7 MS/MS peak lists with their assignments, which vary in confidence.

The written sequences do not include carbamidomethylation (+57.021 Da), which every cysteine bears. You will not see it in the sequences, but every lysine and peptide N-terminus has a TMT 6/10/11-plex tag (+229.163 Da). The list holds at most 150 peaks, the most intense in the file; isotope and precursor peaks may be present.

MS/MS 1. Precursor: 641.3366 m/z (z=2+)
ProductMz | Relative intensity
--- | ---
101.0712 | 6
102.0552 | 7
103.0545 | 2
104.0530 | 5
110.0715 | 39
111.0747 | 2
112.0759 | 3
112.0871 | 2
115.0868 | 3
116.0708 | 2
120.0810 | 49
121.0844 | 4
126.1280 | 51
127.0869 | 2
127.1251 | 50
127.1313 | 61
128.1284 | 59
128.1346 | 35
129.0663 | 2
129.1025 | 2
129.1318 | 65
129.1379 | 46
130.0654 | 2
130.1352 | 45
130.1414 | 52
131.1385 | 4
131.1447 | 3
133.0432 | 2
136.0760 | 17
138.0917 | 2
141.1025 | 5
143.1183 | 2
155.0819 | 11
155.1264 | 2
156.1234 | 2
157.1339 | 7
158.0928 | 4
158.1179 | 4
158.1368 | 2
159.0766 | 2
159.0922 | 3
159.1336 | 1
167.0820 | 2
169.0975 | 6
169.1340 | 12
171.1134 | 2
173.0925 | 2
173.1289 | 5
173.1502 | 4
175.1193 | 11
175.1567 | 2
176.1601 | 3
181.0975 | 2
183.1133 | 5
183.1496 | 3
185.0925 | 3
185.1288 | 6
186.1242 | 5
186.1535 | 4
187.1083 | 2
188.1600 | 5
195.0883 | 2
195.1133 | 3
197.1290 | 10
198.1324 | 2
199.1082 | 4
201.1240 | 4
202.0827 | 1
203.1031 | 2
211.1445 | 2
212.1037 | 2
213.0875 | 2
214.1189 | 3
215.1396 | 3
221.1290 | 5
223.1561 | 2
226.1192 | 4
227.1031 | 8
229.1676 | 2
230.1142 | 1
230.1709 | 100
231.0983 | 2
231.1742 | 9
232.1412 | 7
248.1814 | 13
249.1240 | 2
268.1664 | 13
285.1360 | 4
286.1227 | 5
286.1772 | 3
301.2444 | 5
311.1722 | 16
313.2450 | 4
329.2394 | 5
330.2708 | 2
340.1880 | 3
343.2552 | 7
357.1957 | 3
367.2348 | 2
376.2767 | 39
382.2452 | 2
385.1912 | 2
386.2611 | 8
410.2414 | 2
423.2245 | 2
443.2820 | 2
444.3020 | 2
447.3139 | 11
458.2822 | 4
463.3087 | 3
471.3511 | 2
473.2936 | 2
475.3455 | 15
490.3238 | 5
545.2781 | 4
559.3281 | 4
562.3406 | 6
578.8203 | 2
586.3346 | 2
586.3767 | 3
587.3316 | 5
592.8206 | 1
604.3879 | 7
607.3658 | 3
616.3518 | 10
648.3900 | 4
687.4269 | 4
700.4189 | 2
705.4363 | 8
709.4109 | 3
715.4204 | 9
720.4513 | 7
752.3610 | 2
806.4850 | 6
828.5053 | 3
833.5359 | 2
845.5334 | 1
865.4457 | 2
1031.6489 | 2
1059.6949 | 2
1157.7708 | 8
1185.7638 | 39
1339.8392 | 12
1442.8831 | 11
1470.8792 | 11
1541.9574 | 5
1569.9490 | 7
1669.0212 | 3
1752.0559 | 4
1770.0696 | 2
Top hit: unassigned
Neutral mass: 1280.659 Da

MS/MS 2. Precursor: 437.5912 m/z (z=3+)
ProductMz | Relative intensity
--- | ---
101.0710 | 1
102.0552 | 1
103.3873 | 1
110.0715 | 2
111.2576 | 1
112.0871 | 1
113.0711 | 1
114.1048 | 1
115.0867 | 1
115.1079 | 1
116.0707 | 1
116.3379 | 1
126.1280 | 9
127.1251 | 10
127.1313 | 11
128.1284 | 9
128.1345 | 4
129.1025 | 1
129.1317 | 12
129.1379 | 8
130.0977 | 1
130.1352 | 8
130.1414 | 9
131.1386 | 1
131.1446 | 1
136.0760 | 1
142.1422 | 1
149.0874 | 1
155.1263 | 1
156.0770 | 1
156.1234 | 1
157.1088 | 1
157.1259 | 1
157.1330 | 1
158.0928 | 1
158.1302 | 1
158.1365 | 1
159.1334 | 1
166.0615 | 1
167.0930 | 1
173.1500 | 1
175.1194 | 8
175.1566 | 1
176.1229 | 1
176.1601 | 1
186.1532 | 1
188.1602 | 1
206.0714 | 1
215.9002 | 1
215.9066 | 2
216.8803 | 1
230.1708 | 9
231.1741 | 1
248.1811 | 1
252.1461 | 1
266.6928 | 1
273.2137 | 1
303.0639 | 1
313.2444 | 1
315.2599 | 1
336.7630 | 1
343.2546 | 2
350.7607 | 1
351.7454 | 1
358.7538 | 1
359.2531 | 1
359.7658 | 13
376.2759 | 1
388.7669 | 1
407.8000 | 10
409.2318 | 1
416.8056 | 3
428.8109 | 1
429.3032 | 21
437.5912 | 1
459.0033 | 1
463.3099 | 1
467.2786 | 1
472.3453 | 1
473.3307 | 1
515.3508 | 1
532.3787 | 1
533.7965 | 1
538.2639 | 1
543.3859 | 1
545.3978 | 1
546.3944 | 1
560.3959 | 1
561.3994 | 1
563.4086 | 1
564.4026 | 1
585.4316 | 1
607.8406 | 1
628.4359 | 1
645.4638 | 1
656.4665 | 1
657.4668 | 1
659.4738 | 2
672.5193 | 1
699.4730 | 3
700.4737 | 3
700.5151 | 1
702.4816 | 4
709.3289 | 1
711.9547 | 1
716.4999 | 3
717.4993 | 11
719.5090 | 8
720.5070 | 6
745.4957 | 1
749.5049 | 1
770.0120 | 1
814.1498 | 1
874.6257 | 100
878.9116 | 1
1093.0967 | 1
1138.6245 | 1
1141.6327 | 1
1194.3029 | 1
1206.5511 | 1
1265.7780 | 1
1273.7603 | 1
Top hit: no peptide assigned
Neutral mass: 1309.752 Da

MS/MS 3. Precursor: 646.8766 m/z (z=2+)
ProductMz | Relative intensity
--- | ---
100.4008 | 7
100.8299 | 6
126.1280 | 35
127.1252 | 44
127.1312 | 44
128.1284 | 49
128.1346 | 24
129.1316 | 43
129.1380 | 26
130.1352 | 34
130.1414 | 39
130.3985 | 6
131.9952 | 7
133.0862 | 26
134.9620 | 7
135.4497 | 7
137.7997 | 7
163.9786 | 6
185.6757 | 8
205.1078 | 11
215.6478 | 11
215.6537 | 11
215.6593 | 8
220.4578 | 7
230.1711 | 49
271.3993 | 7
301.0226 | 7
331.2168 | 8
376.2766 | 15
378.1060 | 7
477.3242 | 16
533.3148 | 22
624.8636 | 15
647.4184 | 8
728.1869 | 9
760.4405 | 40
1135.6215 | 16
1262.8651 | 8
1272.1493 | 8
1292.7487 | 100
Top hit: TTTPGETK, weak
Neutral mass: 1291.739 Da
Peak assignments:
126.1280: reporter ion
127.1252: reporter ion
127.1312: reporter ion
128.1284: reporter ion
128.1346: reporter ion
129.1316: reporter ion
129.1380: reporter ion
130.1352: reporter ion
130.1414: reporter ion
230.1711: intact tag
331.2168: b1
376.2766: y1
477.3242: y2
533.3148: b3
760.4405: y5
1292.7487: parent

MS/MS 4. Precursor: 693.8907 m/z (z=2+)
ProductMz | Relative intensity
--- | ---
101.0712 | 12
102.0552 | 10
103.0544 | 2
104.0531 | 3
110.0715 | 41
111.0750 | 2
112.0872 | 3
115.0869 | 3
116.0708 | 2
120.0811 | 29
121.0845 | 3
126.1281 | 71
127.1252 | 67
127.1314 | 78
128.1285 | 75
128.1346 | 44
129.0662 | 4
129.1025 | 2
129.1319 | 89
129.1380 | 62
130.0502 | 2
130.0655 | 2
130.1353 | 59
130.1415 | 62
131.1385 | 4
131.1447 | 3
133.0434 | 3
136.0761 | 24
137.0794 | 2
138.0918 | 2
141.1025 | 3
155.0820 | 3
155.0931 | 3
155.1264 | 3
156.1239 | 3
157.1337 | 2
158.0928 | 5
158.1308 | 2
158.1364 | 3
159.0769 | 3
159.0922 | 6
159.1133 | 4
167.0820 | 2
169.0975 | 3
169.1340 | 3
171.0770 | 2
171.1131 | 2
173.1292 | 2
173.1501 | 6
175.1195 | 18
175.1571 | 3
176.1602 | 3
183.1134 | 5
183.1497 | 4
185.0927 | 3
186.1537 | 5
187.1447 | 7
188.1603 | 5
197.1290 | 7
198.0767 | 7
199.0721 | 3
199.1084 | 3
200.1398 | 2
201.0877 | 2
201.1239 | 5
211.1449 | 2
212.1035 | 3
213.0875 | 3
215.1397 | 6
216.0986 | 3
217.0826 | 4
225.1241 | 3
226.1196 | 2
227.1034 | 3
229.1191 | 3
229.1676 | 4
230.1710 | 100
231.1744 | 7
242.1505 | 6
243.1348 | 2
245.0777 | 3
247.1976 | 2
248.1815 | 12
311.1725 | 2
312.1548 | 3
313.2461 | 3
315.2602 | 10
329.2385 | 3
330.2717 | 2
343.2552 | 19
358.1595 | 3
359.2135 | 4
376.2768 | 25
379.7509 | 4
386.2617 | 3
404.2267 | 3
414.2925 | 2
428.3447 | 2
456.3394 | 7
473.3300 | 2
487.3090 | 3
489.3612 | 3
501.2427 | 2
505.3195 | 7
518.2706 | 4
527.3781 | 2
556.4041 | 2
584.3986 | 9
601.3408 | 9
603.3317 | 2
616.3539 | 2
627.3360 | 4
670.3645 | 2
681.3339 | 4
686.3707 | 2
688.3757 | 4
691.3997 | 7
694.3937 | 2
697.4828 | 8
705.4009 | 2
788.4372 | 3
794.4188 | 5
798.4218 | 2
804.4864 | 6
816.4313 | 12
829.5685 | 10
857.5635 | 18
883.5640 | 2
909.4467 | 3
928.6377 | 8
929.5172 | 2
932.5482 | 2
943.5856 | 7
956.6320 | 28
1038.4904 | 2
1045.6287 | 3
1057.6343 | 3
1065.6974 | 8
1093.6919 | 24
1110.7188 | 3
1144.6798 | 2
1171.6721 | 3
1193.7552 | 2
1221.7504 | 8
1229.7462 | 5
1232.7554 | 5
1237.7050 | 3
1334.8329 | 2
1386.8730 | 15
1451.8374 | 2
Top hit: none found
Neutral mass: 1385.767 Da

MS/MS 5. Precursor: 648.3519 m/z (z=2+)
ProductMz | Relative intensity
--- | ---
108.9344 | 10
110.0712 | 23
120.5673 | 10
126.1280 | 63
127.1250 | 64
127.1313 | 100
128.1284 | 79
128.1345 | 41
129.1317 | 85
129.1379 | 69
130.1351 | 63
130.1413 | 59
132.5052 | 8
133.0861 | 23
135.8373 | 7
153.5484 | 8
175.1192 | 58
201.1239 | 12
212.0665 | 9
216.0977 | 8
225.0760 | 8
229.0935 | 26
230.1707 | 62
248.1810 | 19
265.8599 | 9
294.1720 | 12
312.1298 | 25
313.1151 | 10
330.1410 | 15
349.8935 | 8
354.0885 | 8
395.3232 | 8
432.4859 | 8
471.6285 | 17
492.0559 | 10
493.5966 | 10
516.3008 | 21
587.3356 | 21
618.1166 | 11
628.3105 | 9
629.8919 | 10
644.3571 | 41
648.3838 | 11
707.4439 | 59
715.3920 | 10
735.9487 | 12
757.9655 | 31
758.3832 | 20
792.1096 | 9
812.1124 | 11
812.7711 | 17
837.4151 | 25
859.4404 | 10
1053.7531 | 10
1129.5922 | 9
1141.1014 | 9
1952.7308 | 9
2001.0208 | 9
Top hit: not identified
Neutral mass: 1294.689 Da

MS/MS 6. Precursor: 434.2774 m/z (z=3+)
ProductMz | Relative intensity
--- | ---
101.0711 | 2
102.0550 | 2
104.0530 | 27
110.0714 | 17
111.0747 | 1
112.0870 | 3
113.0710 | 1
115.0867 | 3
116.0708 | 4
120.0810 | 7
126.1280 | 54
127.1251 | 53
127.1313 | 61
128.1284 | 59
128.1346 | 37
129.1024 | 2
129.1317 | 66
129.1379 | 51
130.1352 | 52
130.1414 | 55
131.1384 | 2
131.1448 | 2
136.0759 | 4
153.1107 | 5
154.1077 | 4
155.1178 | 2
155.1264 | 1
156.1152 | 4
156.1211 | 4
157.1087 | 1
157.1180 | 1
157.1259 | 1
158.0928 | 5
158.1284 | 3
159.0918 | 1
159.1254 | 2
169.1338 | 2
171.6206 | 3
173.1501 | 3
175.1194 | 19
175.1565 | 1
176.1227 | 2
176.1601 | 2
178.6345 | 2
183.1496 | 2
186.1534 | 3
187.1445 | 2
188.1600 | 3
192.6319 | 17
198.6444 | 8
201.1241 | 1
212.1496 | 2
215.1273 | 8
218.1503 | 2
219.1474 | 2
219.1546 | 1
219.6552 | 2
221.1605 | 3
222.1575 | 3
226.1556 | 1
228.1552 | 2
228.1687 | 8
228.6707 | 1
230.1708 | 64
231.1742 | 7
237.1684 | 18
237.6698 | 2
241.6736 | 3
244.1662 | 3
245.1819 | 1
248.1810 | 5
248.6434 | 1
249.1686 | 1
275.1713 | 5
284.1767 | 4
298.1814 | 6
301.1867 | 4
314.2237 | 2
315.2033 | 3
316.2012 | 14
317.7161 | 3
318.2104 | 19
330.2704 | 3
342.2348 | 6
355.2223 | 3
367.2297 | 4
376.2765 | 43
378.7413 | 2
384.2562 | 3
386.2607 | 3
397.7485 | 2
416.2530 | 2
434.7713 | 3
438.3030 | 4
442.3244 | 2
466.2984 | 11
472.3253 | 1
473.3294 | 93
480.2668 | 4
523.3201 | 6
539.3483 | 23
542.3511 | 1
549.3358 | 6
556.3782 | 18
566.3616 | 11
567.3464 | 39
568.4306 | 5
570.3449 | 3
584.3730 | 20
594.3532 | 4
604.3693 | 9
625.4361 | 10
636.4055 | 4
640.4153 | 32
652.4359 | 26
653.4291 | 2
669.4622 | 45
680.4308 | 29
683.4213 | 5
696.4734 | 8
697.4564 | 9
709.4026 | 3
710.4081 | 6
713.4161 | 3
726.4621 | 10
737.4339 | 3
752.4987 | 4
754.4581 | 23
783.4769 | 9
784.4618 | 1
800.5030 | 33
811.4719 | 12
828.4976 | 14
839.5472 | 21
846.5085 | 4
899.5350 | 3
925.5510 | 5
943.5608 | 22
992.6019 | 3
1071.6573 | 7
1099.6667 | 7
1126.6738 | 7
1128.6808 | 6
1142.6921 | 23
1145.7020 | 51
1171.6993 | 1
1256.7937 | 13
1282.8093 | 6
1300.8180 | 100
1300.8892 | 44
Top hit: no peptide assigned
Neutral mass: 1299.810 Da

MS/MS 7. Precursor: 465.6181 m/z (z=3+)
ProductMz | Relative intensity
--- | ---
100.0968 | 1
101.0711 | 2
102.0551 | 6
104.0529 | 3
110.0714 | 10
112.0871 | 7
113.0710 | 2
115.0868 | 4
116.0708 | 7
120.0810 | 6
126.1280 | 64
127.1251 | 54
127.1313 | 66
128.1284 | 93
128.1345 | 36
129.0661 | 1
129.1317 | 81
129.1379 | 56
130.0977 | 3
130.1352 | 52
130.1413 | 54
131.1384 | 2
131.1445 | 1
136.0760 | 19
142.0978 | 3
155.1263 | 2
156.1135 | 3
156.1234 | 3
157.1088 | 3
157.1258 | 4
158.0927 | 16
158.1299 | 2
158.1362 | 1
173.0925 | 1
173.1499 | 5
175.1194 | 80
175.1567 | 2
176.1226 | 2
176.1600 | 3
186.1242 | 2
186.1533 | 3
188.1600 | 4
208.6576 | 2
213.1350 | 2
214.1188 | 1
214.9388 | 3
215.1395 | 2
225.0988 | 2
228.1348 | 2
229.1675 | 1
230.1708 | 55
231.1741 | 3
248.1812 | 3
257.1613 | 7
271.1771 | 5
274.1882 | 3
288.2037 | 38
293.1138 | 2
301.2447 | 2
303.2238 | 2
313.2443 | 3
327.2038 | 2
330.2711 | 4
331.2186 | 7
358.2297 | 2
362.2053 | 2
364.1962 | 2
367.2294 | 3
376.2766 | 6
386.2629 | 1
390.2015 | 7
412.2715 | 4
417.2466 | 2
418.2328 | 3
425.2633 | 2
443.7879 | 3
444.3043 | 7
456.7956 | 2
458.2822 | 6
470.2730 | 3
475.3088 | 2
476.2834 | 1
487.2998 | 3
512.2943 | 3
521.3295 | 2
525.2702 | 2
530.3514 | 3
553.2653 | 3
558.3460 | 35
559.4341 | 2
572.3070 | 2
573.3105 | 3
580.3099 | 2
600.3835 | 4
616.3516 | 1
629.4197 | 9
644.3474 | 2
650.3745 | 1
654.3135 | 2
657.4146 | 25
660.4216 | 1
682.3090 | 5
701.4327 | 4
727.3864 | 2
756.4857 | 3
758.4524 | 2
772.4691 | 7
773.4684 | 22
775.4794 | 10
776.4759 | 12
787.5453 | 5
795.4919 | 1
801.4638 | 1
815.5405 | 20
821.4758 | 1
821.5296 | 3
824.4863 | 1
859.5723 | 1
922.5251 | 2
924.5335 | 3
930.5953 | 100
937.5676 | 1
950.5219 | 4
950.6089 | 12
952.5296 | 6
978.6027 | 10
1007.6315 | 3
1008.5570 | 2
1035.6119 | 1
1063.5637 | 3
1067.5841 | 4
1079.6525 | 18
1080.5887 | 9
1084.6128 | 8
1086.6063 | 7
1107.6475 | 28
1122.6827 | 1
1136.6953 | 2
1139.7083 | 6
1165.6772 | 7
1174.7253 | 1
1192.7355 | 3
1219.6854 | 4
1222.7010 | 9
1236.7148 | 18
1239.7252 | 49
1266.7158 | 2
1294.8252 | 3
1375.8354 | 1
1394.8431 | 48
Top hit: unassigned
Neutral mass: 1393.832 Da

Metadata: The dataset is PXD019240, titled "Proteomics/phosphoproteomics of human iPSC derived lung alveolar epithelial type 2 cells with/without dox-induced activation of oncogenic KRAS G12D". Organism of origin: Homo sapiens. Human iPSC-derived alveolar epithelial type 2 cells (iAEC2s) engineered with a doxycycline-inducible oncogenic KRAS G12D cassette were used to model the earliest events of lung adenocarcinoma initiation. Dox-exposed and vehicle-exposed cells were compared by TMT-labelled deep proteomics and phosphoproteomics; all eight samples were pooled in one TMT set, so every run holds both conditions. Proteins were proteolysed with trypsin. The mass spectrometer used for acquisition was Q Exactive HF-X. The peak lists were processed by MaxQuant, which moves fragments of known charge to their 1+ m/z.